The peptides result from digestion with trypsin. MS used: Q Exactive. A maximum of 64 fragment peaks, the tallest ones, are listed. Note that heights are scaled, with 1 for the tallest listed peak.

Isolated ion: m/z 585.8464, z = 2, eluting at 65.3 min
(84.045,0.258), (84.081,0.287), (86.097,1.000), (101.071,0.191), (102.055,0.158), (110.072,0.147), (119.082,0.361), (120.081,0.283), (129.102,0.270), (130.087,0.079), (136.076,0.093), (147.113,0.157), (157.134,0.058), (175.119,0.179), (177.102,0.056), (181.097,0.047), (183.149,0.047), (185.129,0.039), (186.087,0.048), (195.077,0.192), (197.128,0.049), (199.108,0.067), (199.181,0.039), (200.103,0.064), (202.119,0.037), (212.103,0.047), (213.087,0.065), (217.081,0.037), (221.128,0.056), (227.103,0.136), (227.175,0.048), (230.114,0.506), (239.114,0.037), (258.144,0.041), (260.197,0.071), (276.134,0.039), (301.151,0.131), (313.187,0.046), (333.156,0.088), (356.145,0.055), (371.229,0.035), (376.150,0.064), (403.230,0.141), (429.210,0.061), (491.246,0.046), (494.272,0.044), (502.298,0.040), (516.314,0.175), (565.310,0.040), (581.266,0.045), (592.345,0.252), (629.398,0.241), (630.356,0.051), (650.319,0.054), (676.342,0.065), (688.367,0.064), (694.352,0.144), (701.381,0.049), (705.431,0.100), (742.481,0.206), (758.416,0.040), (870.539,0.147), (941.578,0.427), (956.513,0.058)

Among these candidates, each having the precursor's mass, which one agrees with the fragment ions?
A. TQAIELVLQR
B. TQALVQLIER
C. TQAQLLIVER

Option C. The number of matched b and y ions is 5 for A, 5 for B and 10 for C.

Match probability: 0.99
What each peak is:
imm(L/I)	86.097
b2	230.114
y8	941.578
imm(E-H2O)	84.045
y5	629.398
y6	742.481
imm(Q)	101.071
y1	175.119
y4	516.314
imm(E)	102.055
y7	870.539
y3	403.230
b3	301.151
b2-NH3	213.087
int QA	200.103
b4	429.210
int LL	227.175
b2-H2O	212.103
int AQL	313.187
int LL-CO	199.181
a2	202.119